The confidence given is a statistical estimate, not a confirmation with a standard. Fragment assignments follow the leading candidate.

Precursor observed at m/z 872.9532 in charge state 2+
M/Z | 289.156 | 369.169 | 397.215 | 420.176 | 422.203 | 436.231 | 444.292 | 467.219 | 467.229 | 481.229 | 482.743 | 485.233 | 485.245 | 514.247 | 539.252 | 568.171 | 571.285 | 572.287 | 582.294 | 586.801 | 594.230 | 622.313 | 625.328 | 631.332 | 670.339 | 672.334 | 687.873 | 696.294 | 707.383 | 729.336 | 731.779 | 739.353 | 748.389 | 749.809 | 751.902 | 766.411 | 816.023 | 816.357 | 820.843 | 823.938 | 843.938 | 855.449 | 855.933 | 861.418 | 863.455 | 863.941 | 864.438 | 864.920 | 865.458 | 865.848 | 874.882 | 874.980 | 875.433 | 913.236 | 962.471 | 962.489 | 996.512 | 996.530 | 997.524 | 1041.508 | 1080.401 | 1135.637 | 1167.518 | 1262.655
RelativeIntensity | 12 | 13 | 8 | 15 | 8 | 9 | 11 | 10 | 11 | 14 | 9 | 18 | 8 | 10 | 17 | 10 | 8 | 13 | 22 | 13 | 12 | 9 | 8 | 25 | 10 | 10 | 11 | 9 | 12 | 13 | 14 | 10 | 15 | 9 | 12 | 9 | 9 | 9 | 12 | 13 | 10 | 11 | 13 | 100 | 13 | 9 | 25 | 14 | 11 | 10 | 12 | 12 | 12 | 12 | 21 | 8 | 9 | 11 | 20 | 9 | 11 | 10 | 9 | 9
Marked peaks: 289.156 y2 +NR; 539.252 y4 +YS; 861.418 y8; 962.471 y9 +T; 670.339 b6; 422.203 y8-H2O++; 397.215 b4-NH3; 766.411 b7-NH3; 863.941 prec-H2O++; 864.438 prec-NH3++
Ranking:
* VISNQQITPGPAYSNR (confidence 70%)

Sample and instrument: The specimen is from Homo sapiens. Sample details: material: esophagogastric junction tissue. Protease: trypsin. These spectra were measured on autoflex.